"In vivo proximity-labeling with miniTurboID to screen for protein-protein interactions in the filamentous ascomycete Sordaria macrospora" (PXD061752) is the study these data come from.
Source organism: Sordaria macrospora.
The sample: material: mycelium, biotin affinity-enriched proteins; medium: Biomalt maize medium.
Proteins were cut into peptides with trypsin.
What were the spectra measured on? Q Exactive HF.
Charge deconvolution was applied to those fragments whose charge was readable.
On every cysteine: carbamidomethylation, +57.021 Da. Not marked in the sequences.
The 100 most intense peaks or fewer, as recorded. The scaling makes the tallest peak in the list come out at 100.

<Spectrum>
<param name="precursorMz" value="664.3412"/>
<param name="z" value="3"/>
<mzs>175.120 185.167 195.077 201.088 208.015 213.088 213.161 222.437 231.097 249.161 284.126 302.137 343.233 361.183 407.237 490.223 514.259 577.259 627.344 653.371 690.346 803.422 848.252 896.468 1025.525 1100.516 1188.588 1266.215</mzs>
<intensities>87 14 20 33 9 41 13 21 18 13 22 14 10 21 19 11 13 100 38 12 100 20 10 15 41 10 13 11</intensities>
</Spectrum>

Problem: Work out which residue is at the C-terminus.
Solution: R (arginine).

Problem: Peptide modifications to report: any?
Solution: None.

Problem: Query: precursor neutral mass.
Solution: 1990.002 Da [(m/z − 1.00728) × 3].

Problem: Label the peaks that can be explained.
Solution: 175.120 [y1], 361.183 [y3], 490.223 [y4], 577.259 [y5], 690.346 [y6], 803.422 [y7], 514.259 [b4], 627.344 [b5], 896.468 [b8], 1025.525 [b9], 1188.588 [b10], 201.088 [internal AE], 284.126 [internal TAE-H2O], 302.137 [internal TAE]

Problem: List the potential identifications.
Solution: LRDEIPTAEYLISEADR (almost certain, 99%)

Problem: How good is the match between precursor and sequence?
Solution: Taking 664.3409 as the calculated m/z, the error equals +0.5 ppm.

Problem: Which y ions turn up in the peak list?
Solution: y1, y3, y4, y5, y6 and y7.

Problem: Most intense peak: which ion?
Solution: At m/z 577.259 the ion is y5, which denotes the last 5 residues (SEADR), charge 1+.

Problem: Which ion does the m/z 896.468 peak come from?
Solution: The peak at m/z 896.468 comes from b8, that is, the first 8 residues (LRDEIPTA), charge 1+.